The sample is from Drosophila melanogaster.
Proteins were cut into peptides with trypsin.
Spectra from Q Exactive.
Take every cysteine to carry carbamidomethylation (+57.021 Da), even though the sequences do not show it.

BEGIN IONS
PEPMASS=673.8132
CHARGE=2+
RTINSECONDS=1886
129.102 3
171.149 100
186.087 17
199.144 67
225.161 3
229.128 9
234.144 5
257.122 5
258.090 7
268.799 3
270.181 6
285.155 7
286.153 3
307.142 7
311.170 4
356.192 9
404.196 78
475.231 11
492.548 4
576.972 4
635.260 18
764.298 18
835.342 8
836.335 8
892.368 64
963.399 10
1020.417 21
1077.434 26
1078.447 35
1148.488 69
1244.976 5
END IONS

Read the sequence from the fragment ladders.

The precursor sits at m/z 673.8132 with charge 2+, so the neutral mass is 1345.612 Da.

y series (read from the C-terminus; start 19.018, water plus a proton):
y2 307.142: +288.124 = possibly C(+57.02) + K (order not shown)
y3 404.196: +97.054 = P
y4 475.231: +71.035 = A
y5 635.260: +160.029 = C(+57.02)
y6 764.298: +129.038 = E
y7 835.342: +71.044 = A
y8 892.368: +57.026 = G
y9 963.399: +71.031 = A
y10 1020.417: +57.018 = G
y11 1077.434: +57.017 = G
y12 1148.488: +71.054 = A
Step from the last y ion to MH+: 198.13 = maybe V + V

b ions read from the N-terminal end; the starting point is a proton (1.007):
b2 199.144: +198.137 = maybe V + V
b3 270.181: +71.037 = A

Together the steps give (198.137 Da)AGGAGAECAP(288.124 Da), with each open stretch written as its mass.

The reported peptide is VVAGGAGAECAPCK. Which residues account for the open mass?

VV weighs 198.137, for the gap of 198.137.
C[Carbamidomethyl]K weighs 288.126, for the gap of 288.124.
Peptide mass: 1345.612 Da (calculated).

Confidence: 99%
Ions assigned:
| m/z | ion |
|---|---|
| 129.10 | y1-H2O |
| 171.15 | a2 |
| 186.09 | int AGG |
| 199.14 | b2 |
| 257.12 | int AGGA |
| 258.09 | int PC |
| 270.18 | b3 |
| 285.16 | int VAGG |
| 307.14 | y2 |
| 404.20 | y3 |
| 475.23 | y4 |
| 635.26 | y5 |
| 764.30 | y6 |
| 835.34 | y7 |
| 892.37 | y8 |
| 963.40 | y9 |
| 1020.42 | y10 |
| 1077.43 | y11 |
| 1078.45 | y11 isotope |
| 1148.49 | y12 |